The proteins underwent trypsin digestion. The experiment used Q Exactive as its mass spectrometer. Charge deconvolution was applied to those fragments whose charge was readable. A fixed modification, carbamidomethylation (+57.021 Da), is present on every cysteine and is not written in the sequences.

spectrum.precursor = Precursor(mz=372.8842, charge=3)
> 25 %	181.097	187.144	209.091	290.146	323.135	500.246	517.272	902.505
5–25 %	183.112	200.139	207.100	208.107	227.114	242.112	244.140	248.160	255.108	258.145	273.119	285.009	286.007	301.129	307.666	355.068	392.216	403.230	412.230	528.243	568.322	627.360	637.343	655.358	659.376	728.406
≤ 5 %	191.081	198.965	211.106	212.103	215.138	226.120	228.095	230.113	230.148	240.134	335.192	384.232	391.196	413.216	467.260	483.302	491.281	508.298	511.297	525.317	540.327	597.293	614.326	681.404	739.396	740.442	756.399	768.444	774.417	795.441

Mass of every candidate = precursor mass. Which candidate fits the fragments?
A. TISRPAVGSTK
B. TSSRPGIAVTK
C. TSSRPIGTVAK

Option: A; peptide: TISRPAVGSTK.

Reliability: confident
Fragment matches:
187.144  a2
902.505  y9
659.376  y7
412.230  SRPA internal
248.160  y2
392.216  y4
508.298  y10++
215.138  b2
335.192  y3
230.148  y2-H2O
491.281  y5